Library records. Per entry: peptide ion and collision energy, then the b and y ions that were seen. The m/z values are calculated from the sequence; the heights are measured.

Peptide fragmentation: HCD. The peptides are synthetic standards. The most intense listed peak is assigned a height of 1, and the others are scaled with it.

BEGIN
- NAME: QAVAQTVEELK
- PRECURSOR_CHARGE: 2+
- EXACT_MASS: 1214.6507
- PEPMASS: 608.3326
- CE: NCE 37
1087.599;0.10 y10, 1016.562;0.37 y9, 917.494;0.79 y8, 846.457;0.25 y7, 827.426;0.02 b8,
718.398;0.79 y6, 617.350;0.37 y5, 518.282;0.59 y4, 498.267;0.02 b5, 389.239;0.31 y3,
370.208;0.08 b4, 299.171;0.58 b3, 260.197;0.68 y2, 200.103;1.00 b2, 147.113;0.51 y1
END

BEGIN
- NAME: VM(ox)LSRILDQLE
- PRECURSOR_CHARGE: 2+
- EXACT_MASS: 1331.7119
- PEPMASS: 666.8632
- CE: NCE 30
1233.651;0.05 y10, 1185.666;0.14 b10, 1086.615;0.52 y9, 1072.582;1.00 b9, 973.531;0.25 y8,
944.523;0.64 b8, 886.499;0.06 y7, 829.496;0.53 b7, 716.412;0.15 b6, 603.328;0.11 b5,
593.337;0.13 b10^2, 543.811;0.06 y9^2, 536.795;0.93 b9^2, 487.269;0.19 y8^2, 472.765;0.33 b8^2,
415.252;0.11 b7^2, 389.203;0.05 y3, 360.195;0.12 b3, 261.145;0.71 y2, 247.111;0.44 b2,
148.060;0.59 y1
END

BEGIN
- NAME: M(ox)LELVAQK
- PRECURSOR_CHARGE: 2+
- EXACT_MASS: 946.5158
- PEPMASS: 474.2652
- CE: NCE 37
800.488;0.08 y7, 687.404;0.32 y6, 602.322;0.03 b5, 558.361;0.35 y5, 503.253;0.07 b4,
445.277;0.43 y4, 390.169;0.40 b3, 346.208;1.00 y3, 275.171;0.35 y2, 261.127;0.52 b2,
147.113;0.53 y1
END

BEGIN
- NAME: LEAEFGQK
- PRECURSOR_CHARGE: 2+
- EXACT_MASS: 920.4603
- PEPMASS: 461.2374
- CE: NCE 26
808.384;0.36 y7, 679.341;1.00 y6, 608.304;0.10 y5, 590.282;0.02 b5, 479.261;0.15 y4,
443.214;0.01 b4, 332.193;0.07 y3, 314.171;0.03 b3, 275.171;0.02 y2, 243.134;0.37 b2,
147.113;0.02 y1
END

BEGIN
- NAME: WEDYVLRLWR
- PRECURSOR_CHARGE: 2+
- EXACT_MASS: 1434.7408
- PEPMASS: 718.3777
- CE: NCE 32
1261.636;0.18 b9, 1075.557;0.05 b8, 962.473;0.06 b7, 625.338;0.07 y9^2, 560.817;0.47 y8^2,
503.303;1.00 y7^2, 474.282;0.06 y3, 431.156;0.07 b3, 421.772;0.04 y6^2, 361.198;0.05 y2,
316.129;0.05 b2, 175.119;0.45 y1
END

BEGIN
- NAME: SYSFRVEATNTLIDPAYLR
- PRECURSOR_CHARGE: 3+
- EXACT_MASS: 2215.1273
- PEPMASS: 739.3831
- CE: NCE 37
1369.675;0.02 b12, 1256.591;0.05 b11, 1155.543;0.06 b10, 1061.599;0.02 y9, 1041.500;0.06 b9,
983.523;0.01 y17^2, 960.551;0.04 y8, 940.452;0.06 b8, 869.415;0.09 b7, 847.467;0.13 y7,
740.373;0.02 b6, 734.383;0.12 y6, 641.304;0.03 b5, 628.799;0.02 b11^2, 619.356;1.00 y5,
522.303;0.06 y4, 451.266;0.03 y3, 310.182;0.04 y5^2, 288.203;0.02 y2, 251.103;0.04 b2,
175.119;0.11 y1
END

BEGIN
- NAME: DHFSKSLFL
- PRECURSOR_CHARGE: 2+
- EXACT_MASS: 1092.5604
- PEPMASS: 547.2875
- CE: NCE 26
962.473;0.11 b8, 841.482;0.66 y7, 815.405;0.21 b7, 702.321;0.09 b6, 694.413;0.29 y6,
615.289;0.10 b5, 607.381;0.05 y5, 489.774;0.31 y8^2, 487.194;0.07 b4, 481.740;0.39 b8^2,
408.206;0.07 b7^2, 400.162;0.29 b3, 279.170;0.43 y2, 253.093;1.00 b2, 132.102;0.09 y1
END

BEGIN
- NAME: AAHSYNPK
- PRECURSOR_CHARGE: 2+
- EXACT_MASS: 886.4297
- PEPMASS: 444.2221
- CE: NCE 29
816.400;0.01 y7, 745.363;0.12 y6, 644.279;0.11 b6, 608.304;0.46 y5, 530.236;0.02 b5,
521.272;0.07 y4, 408.704;0.18 y7^2, 373.185;1.00 y6^2, 367.172;0.05 b4, 358.208;0.05 y3,
280.140;0.17 b3, 244.166;0.39 y2, 147.113;0.15 y1, 143.081;0.05 b2
END

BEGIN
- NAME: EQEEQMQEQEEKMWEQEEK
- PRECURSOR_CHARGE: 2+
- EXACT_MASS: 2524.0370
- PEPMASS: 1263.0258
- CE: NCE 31
1069.954;0.23 y16^2, 1032.394;0.23 b8, 1005.433;0.31 y15^2, 979.419;0.77 y7, 848.378;0.77 y6,
775.293;0.31 b6, 662.299;1.00 y5, 533.257;0.92 y4, 405.198;0.23 y3, 387.151;0.85 b3,
276.155;0.31 y2, 258.108;0.62 b2, 147.113;0.15 y1
END

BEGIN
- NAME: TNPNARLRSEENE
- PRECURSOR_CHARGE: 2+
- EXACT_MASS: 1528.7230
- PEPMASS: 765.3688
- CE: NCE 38
1314.640;0.05 y11, 1103.544;0.03 y9, 1032.507;0.04 y8, 876.406;0.28 y7, 767.416;0.03 b7,
763.322;0.13 y6, 714.845;0.21 y12^2, 691.842;0.39 b12^2, 657.823;0.82 y11^2, 654.332;0.11 b6,
634.821;0.59 b11^2, 609.297;0.05 y10^2, 570.299;0.42 b10^2, 552.276;0.14 y9^2, 516.757;0.04 y8^2,
505.778;0.09 b9^2, 498.231;0.02 b5, 462.262;0.24 b8^2, 391.146;0.03 y3, 313.151;0.04 b3,
262.103;0.27 y2, 216.098;1.00 b2, 148.060;0.15 y1
END

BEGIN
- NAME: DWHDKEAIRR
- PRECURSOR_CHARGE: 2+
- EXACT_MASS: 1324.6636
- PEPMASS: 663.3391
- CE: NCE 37
1151.559;0.07 b9, 1024.565;0.03 y8, 995.458;0.04 b8, 887.506;0.16 y7, 882.374;0.04 b7,
811.337;0.03 b6, 772.479;0.32 y6, 682.294;0.04 b5, 644.384;0.06 y5, 605.826;1.00 y9^2,
576.283;0.02 b9^2, 554.199;0.25 b4, 515.341;0.12 y4, 512.786;0.48 y8^2, 444.257;0.08 y7^2,
439.172;0.33 b3, 386.743;0.33 y6^2, 331.220;0.03 y2, 175.119;0.78 y1
END